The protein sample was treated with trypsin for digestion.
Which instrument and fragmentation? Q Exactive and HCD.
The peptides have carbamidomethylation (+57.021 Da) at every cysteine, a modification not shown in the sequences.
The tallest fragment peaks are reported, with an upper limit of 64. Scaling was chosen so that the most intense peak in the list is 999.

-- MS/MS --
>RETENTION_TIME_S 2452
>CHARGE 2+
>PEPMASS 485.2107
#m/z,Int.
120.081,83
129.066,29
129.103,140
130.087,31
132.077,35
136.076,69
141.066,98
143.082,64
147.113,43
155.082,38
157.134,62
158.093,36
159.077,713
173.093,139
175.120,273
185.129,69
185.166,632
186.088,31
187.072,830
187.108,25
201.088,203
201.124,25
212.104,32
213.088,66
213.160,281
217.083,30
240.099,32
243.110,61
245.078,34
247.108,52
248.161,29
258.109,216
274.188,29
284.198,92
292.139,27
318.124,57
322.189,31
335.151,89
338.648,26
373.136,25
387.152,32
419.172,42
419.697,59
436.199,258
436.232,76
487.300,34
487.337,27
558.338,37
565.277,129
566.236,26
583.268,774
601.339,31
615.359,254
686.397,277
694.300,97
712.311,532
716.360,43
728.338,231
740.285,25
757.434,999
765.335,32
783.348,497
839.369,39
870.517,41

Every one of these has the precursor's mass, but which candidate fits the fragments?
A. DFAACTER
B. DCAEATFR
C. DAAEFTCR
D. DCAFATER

The answer is C, DAAEFTCR. Count the b and y ions that match: 1 for A, 2 for B, 10 for C and 1 for D.

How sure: 0.99
Assigned peaks: 120.081 = imm F, 143.082 = AA internal, 158.093 = y1-NH3, 159.077 = a2, 173.093 = AE-CO internal, 175.120 = y1, 187.072 = b2, 201.088 = AE internal, 240.099 = b3-H2O, 258.109 = b3, 292.139 = y4^2+, 318.124 = y2-NH3, 335.151 = y2, 387.152 = b4, 419.172 = y3-NH3, 436.199 = y3, 566.236 = y4-NH3, 583.268 = y4, 694.300 = y5-H2O, 712.311 = y5, 765.335 = y6-H2O, 783.348 = y6